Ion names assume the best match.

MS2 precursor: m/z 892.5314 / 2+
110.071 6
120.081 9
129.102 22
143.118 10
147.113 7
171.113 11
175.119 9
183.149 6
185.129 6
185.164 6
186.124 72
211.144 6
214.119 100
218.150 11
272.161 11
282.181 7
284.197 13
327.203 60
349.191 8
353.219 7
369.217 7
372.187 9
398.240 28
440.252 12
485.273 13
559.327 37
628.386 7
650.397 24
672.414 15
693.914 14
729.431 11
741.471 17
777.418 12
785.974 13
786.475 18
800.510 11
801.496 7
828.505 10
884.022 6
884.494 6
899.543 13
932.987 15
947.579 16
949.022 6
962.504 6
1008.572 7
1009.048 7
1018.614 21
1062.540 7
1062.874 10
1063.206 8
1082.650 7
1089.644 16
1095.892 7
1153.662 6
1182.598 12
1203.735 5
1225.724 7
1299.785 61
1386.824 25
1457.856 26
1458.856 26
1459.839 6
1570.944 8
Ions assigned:
mz,ion
147.113,y1
218.150,y2
349.191,y3
559.327,y5
672.414,y6
800.510,y7
947.579,y8
1018.614,y9
1089.644,y10
1299.785,y12
650.397,y12^2+
1386.824,y13
693.914,y13^2+
1457.856,y14
729.431,y14^2+
1570.944,y15
785.974,y15^2+
214.119,b2
327.203,b3
398.240,b4
485.273,b5
1225.724,b12
129.102,y1-H2O
186.124,a2
884.022,p-NH3^2+
183.149,PL-CO internal
185.129,IA internal
211.144,PL internal
272.161,IAS internal
282.181,PLA internal
284.197,VIA internal
353.219,PLAA internal
369.217,IASP internal
628.386,PLAAFK internal
120.081,immonium F
786.475,y15^2+ 13C
1458.856,y14 13C
Interpretation: NVIASPLAAFKLPLMAK
Estimated confidence: very strong, 99%
Lower-ranked matches: none close
PTMs: none; Chemical formula: C84H142N20O20S; Calculated mass: 1783.0430 Da; Share of listed intensity explained: 76%; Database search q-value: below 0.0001; Taxon: Akkermansia muciniphila; Measured neutral mass: 1783.048 Da

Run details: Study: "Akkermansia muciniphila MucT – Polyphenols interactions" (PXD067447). The sample comes from Akkermansia muciniphila ATCC BAA-835. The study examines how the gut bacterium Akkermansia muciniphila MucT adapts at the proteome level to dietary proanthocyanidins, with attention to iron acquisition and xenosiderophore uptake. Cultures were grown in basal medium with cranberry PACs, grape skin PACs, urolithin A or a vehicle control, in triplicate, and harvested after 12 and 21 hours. Sample conditions: strain: MucT (ATCC BAA-835); material: cells; medium: basal medium; treatment: vehicle control; time: 21 h. The protease used was trypsin. Setup: Orbitrap Exploris 480, HCD.